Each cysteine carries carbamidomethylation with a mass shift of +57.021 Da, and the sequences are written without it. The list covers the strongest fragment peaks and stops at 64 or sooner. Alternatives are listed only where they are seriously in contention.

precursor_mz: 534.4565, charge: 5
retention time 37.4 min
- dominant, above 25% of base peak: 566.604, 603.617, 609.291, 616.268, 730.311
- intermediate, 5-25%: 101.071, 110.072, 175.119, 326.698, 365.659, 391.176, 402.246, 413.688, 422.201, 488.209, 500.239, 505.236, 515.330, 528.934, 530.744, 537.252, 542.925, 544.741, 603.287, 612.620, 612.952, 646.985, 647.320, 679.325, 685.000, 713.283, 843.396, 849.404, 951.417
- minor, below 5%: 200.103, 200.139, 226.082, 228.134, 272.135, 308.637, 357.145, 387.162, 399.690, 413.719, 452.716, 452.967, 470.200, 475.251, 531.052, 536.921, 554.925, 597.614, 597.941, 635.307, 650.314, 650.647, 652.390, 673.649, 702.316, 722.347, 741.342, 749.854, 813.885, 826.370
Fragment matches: 175.12: y1 +R | 413.72: y6++ | 749.85: y11++ | 500.24: y11+++ | 813.89: y12++ +Q | 542.93: y12+++ | 849.40: y13++ +A | 566.60: y13+++ | 609.29: y14+++ +Q | 646.99: y15+++ +L | 685.00: y16+++ +N | 272.14: b2 +DR | 387.16: b3 +D | 488.21: b4 +T | 616.27: b5 +Q | 308.64: b5++ | 730.31: b6 +N | 365.66: b6++ | 843.40: b7 +L | 422.20: b7++ | 741.34: y11-NH3++ | 470.20: b4-H2O | 713.28: b6-NH3 | 357.15: b6-NH3++ | 826.37: b7-NH3 | 413.69: b7-NH3++ | 702.32: a6 | 531.05: p-NH3^5 | 200.10: internal QA | 200.14: internal NL-CO | 228.13: internal NL | 101.07: Q immonium | 647.32: y15+++ M+1
Likeliest peptide: DRDTQNLQAQEEEREFYNARR
ID confidence: secure, 99%
Modifications: none; Chemical formula: C109H170N38O41; Error: +2.8 ppm; Intensity explained: 61%; Measured neutral mass: 2667.246 Da; Order taken from the database: D1-R2, E11-E15, F16-R20

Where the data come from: Source species: Homo sapiens. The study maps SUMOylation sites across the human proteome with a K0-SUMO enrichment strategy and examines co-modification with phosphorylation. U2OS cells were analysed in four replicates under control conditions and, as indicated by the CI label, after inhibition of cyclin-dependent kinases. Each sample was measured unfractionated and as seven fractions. Recorded for this sample: strain: U2OS; material: cells; extract: SUMO-modified peptides enriched; method: Q Exactive HF, fractionated; fraction: fraction 1. Enzyme: trypsin. MS/MS fragmentation: HCD.